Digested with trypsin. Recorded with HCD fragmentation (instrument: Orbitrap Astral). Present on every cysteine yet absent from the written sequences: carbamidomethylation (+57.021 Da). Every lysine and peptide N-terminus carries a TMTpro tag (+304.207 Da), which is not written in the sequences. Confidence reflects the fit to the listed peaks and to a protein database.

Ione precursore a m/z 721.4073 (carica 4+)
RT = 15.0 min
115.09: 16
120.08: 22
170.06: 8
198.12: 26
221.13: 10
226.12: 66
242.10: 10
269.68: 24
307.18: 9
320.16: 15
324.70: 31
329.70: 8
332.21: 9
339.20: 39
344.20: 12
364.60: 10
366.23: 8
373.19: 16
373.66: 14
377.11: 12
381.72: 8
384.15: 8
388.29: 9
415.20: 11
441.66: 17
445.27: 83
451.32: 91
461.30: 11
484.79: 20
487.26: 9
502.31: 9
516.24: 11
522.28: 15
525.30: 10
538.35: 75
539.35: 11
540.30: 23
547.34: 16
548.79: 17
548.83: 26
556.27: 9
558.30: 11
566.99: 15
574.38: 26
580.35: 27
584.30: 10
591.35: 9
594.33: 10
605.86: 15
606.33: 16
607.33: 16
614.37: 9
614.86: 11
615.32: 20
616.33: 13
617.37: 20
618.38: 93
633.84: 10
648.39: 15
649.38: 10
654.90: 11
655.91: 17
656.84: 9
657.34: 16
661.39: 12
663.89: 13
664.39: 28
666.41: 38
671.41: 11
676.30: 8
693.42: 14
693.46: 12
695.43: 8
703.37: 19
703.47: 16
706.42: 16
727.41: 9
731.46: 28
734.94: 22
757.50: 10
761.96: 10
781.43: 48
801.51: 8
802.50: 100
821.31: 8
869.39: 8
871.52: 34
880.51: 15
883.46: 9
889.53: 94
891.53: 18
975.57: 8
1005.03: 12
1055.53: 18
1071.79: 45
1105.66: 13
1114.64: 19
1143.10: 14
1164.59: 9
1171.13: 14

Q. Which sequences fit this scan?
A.
#1 LEALASPQIVAAFTSQAVDQSK - confident

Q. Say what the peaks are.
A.
120.08,imm. F
269.68,y2(2+)
320.16,int AFT
324.70,y3-H2O(2+)
339.20,int PQI
451.32,y1
538.35,y2
540.30,y7(2+)
547.34,b2
618.38,b3
648.39,y3-H2O
649.38,y3-NH3
666.41,y3
731.46,b4
781.43,y4
802.50,b5
871.52,b6-H2O
880.51,y5
889.53,b6
1114.64,b8

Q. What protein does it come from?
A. Conserved oligomeric Golgi complex subunit 7 (COG7, P83436), residues 184 to 205.

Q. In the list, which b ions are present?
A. b2, b3, b4, b5, b6 and b8.

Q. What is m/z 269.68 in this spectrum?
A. Ion: y2(2+). m/z: 269.68. Corresponds to the last 2 residues (SK), charge 2+.

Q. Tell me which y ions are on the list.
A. y1, y2, y3, y4, y5 and y7.